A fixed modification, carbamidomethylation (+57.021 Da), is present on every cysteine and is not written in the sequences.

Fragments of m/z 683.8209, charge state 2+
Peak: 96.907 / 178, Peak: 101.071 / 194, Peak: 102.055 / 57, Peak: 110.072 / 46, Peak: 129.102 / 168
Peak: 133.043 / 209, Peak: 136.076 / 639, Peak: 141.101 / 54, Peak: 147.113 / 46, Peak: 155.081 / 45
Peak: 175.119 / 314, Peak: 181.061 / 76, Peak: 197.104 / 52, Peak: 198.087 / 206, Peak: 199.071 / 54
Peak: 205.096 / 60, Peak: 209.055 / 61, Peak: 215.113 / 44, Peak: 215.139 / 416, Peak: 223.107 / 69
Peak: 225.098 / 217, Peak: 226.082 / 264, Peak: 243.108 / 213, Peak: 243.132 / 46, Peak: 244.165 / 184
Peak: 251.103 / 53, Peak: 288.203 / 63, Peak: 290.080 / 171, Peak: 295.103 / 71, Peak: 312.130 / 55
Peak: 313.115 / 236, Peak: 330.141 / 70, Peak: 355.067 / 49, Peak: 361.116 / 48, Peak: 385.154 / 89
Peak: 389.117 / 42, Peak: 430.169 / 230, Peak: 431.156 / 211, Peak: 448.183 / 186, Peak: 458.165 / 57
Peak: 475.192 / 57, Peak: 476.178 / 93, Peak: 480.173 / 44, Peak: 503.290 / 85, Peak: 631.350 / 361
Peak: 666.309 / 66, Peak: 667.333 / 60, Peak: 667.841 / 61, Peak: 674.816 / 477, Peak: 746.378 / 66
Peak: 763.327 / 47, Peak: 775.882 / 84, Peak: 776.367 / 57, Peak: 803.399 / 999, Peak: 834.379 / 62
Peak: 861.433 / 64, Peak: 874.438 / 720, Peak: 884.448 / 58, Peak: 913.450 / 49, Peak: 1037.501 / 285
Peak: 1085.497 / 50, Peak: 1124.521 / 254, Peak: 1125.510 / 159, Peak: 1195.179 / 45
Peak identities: 175.12 = y1, 288.20 = y2, 503.29 = y4, 631.35 = y5, 746.38 = y6, 803.40 = y7, 874.44 = y8, 1037.50 = y9, 243.11 = b2, 330.14 = b3, 225.10 = b2-18, 226.08 = b2-17, 312.13 = b3-18, 313.12 = b3-17, 475.19 = b4-18, 476.18 = b4-17, 101.07 = a1, 215.11 = a2, 674.82 = precursor-18^2+, 223.11 = SY-28 internal, 251.10 = SY internal, 136.08 = imm. Y
Matches:
#1 QNSYAGDQSQLR [very strong, 99%]
PTMs: none
Elemental formula: C55H87N19O22
Error: -0.0 ppm
Backbone bonds with an ion: 9 of 11
Observed mass: 1365.627 Da

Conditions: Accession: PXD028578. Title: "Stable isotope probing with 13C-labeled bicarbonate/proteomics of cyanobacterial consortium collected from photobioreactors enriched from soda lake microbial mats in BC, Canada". The sample: organism: cyanobacterial consortium (Candidatus Phormidium alkaliphilum with heterotrophic bacteria); material: cell pellet; treatment: 13C-bicarbonate (2% 13C); setting: stirred photobioreactor, 16:8 h light:dark. The proteins were cleaved with trypsin. The spectra come from Q Exactive, and fragmentation was by HCD.